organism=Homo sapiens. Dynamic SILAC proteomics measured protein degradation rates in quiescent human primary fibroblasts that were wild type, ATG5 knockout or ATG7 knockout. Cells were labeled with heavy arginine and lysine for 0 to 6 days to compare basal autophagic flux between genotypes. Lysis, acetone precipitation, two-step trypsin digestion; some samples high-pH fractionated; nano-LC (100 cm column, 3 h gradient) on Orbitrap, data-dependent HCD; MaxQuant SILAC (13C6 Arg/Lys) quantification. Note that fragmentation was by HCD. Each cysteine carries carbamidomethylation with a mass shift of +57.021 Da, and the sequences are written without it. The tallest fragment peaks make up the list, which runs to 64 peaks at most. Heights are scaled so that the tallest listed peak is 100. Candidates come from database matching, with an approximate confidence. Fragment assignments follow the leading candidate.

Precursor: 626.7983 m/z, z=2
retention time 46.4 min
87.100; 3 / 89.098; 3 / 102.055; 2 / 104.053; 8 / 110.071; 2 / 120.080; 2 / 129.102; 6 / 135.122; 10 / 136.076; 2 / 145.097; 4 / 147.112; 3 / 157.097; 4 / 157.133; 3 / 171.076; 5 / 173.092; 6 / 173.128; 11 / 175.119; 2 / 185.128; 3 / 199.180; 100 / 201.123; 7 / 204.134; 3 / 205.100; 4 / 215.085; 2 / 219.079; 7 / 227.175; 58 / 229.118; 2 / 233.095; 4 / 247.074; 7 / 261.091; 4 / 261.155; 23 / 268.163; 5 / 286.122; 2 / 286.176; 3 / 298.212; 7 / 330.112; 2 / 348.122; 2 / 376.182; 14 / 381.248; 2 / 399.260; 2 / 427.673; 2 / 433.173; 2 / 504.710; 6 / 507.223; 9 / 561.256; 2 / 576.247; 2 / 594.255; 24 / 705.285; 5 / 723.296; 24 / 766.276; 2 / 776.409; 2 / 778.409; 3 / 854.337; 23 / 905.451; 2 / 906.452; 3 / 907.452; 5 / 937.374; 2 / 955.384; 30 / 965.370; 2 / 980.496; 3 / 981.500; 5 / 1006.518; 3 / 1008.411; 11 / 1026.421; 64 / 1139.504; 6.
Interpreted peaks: [(147.112, "y1"), (204.134, "y2"), (261.155, "y3"), (376.182, "y4"), (507.223, "y5"), (594.255, "y6"), (723.296, "y7"), (854.337, "y8"), (427.673, "y8++"), (955.384, "y9"), (1026.421, "y10"), (1139.504, "y11"), (227.175, "b2"), (298.212, "b3"), (399.260, "b4"), (129.102, "y1-H2O"), (576.247, "y6-H2O"), (705.285, "y7-H2O"), (937.374, "y9-H2O"), (1008.411, "y10-H2O"), (504.710, "y10-H2O++"), (561.256, "y11-H2O++"), (381.248, "b4-H2O"), (199.180, "a2"), (145.097, "internal-AT-CO"), (157.133, "internal-LA-CO"), (173.092, "internal-AT"), (185.128, "internal-LA"), (205.100, "internal-TM-CO"), (215.085, "internal-TM-H2O"), (219.079, "internal-SM"), (233.095, "internal-TM"), (247.074, "internal-MN[+0.9840]"), (261.091, "internal-ME"), (268.163, "internal-LAT-H2O"), (286.176, "internal-LAT"), (330.112, "internal-MES-H2O"), (348.122, "internal-MES"), (433.173, "internal-ATME"), (102.055, "immonium E"), (104.053, "immonium M")]
Shortlist:
1. LLATMESMN[+0.9840]GGK, near certain, 99%
Modified residues: deamidation on N9
Molecular formula: C51H89N13O19S2
Monoisotopic mass: 1251.5839 Da
Error: -1.5 ppm
Cleavages seen: 11 of 11
Source protein: Aldehyde dehydrogenase 1A1 (ALDH1A1, P00352)
Location: 102-113
Protein's organism: Homo sapiens